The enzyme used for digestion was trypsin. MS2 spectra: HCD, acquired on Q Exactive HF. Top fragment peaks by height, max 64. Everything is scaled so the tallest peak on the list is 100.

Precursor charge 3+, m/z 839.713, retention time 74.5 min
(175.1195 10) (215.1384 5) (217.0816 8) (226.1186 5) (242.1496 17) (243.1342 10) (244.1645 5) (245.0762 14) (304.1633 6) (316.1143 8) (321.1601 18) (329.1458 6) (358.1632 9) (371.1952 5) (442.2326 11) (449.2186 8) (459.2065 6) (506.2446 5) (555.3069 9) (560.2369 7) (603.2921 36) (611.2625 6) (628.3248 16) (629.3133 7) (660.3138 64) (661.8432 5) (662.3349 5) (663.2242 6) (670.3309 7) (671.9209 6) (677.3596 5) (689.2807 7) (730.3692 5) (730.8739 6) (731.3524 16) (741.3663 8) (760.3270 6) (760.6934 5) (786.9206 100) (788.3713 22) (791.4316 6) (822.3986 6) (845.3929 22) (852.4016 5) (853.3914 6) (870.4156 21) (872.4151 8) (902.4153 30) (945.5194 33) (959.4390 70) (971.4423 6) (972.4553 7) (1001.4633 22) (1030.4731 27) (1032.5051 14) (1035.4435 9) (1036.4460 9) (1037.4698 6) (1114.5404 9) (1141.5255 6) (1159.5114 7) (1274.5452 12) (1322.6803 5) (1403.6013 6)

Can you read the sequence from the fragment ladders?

Precursor m/z = 839.713, charge = 3+, neutral mass = 2516.117 Da.

Take water plus a proton (19.018) as the start and read the y series from the C-terminus:
y2 321.1601: +302.1423 = maybe C(+71.04) + K; order not shown
y ion 449.2186: +128.0585 = maybe Q, or A + G; order not shown
y ion 506.2446: +57.0260 = G
y ion 603.2921: +97.0475 = P
y ion 660.3138: +57.0217 = G
y ion 731.3524: +71.0386 = A
y ion 788.3713: +57.0189 = G
y ion 845.3929: +57.0216 = G
y ion 902.4153: +57.0224 = G
y ion 959.4390: +57.0237 = G
y ion 1030.4731: +71.0341 = A
y ion 1159.5114: +129.0383 = E
y ion 1274.5452: +115.0338 = D
y ion 1403.6013: +129.0561 = E
Taking the last y ion from MH+ leaves 1113.52 = an open gap

We read the b series from the N-terminus, starting from a proton (1.007):
b2 242.1496: +241.1423 = maybe L/I + Q; order not shown
b3 371.1952: +129.0456 = E
b4 442.2326: +71.0374 = A
b5 555.3069: +113.0743 = L/I
b6 670.3309: +115.0240 = D
b8 870.4156: +200.0847 = maybe A + E; order not shown
b9 1001.4633: +131.0477 = M
b10 1114.5404: +113.0771 = L/I

Reading, N- to C-terminus: (241.1423 Da)EALD(200.0847 Da)MLEDEAGGGGAGPG(128.0585 Da)(302.1423 Da) (unresolved stretches are given as masses). Each L may be isoleucine.

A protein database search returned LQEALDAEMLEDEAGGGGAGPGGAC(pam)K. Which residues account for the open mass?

241.1423: LQ, 241.143 by calculation
200.0847: AE, 200.080 by calculation
128.0585: GA, 128.059 by calculation
302.1423: C(pam)K, 302.141 by calculation
Calculated mass 2516.116 Da; observed 2516.117 Da.

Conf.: 99%
Annotation: 215.1384 -> int LE-CO; 217.0816 -> int ED-CO; 226.1186 -> int AGP; 242.1496 -> b2; 243.1342 -> int LE; 245.0762 -> int ED; 316.1143 -> int DAE; 321.1601 -> y2; 329.1458 -> int QEA; 358.1632 -> int LED; 371.1952 -> b3; 442.2326 -> b4; 449.2186 -> y4; 506.2446 -> y5; 555.3069 -> b5; 603.2921 -> y6; 660.3138 -> y7; 670.3309 -> b6; 731.3524 -> y8; 788.3713 -> y9; 845.3929 -> y10; 852.4016 -> b8-H2O; 853.3914 -> b8-NH3; 870.4156 -> b8; 902.4153 -> y11; 959.4390 -> y12; 1001.4633 -> b9; 1030.4731 -> y13; 1114.5404 -> b10; 1159.5114 -> y14; 1274.5452 -> y15; 1403.6013 -> y16